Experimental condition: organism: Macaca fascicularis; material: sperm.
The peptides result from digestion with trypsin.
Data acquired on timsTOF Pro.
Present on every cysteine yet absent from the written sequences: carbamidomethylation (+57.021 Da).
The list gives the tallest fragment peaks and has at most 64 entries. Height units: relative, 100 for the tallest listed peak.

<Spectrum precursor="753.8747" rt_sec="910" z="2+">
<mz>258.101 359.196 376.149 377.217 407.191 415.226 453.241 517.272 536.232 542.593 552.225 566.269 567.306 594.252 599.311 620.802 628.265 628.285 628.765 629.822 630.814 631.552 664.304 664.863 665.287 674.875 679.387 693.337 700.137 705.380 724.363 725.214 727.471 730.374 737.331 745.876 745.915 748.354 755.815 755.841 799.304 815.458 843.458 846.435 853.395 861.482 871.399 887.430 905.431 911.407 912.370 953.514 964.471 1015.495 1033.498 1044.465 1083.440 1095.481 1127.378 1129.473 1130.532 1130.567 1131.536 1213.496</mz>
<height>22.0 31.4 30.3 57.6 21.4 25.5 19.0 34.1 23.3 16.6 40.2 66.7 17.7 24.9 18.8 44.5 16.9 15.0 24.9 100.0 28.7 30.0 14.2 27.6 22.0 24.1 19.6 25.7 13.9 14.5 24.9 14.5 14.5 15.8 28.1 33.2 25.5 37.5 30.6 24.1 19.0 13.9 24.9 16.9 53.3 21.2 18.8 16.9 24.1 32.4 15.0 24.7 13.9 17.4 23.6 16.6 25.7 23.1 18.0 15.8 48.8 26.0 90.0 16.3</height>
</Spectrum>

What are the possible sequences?
FTKPQQLQEEMK
Assignment confidence: firm, 99%
Other candidates: none close

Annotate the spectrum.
[(629.822, "y10++"), (377.217, "b3"), (1130.567, "y9"), (843.458, "b7"), (953.514, "b8-H2O"), (905.431, "y7"), (1033.498, "y8"), (536.232, "y4"), (407.191, "y3"), (1015.495, "y8-H2O"), (887.430, "y7-H2O"), (730.374, "b6"), (664.304, "y5")]

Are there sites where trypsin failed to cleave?
No site was missed.

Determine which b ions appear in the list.
b3, b6 and b7.